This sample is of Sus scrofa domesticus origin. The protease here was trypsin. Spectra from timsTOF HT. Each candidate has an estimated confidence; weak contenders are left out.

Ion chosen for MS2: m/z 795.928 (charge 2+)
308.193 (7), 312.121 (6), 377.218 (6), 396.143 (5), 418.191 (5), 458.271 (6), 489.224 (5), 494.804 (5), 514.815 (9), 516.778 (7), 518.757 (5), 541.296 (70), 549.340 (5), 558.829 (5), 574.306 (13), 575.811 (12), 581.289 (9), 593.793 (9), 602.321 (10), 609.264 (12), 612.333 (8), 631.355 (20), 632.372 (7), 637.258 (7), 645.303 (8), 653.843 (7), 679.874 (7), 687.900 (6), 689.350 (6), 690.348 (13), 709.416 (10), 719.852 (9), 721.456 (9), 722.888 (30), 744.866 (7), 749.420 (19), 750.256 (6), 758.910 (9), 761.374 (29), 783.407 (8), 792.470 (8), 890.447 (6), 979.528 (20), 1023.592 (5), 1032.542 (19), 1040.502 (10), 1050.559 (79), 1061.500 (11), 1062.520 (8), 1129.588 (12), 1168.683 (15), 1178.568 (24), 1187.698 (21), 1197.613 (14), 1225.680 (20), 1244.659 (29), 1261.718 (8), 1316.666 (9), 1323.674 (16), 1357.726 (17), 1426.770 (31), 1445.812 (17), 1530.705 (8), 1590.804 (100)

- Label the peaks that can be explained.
  541.30 is y6, 612.33 is y7 +A, 1261.72 is y13, 631.36 is y13 2+, 783.41 is b7, 979.53 is b9 +PV, 1050.56 is b10 +A, 574.31 is b11 2+ +P, 1244.66 is b12 +P, 1357.73 is b13 +I, 722.89 is b14 2+ +S, 312.12 is b3-H2O, 1032.54 is b10-H2O, 516.78 is b10-H2O 2+, 1129.59 is b11-H2O, 1426.77 is b14-H2O, 749.42 is b15-H2O 2+, 308.19 is internal PPI

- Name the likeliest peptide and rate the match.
  EEAPSLRPVAPPISAG [0.99]

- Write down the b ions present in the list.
  b7, b9, b10, b11, b12, b13 and b14.

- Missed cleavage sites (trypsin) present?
  Zero missed sites.

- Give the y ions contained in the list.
  y6, y7 and y13.

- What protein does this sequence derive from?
  Fibrinogen beta chain (A0A8D0Z5X4), residues 58 to 73; it is shared, with other genes numbering 8.